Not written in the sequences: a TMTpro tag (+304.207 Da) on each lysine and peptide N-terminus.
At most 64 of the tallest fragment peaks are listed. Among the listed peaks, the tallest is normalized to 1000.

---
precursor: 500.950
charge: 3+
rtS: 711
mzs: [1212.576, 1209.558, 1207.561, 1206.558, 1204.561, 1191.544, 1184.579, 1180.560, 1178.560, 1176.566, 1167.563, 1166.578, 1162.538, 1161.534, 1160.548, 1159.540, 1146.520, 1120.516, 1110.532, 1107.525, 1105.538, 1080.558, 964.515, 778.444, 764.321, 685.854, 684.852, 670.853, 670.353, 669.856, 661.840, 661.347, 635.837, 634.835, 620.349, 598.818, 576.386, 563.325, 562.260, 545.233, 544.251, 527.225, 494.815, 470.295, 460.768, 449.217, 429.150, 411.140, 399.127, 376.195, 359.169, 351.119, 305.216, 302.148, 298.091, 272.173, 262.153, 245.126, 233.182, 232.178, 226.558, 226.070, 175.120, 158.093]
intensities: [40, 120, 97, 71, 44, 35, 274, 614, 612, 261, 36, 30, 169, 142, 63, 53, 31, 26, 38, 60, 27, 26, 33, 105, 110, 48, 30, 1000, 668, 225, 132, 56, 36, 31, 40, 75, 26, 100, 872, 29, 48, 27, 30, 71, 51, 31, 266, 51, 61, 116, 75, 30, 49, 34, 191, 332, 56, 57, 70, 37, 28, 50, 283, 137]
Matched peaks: y1 +R (175.120); y2 +S (262.153); y3 +N (376.195); y5 +GE (562.260); y7 +SD (764.321); b3(2+) +KSD (470.295); b5(2+) +GE (563.325); b6(2+) +N (620.349); y1-17 (158.093); y2-17 (245.126); y3-17 (359.169); y5-18 (544.251); y5-17 (545.233); tag ion (305.216)
Peptide: KSDGENSR
How sure: secure, 99%
PTMs: only the fixed ones
Formula: C49[13C]14H107N15[15N]4O22
Explained intensity: 24%
Cleavages seen: 5 of 7
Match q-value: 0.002
Measured neutral mass: 1499.828 Da

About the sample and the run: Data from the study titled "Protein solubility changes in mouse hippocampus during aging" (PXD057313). Organism: Mus musculus. The study examines how protein solubility changes in the mouse hippocampus during aging, profiling soluble and insoluble protein fractions. Samples from different ages and fractions were labelled with 18-plex TMT, pooled, and fractionated by basic pH reverse phase chromatography, so each run holds all conditions. Sample conditions: run type: fraction series; material: hippocampus; fraction: 40. For digestion, trypsin was used. The peptide ions were fragmented by HCD; the mass spectrometer was Orbitrap Exploris 480.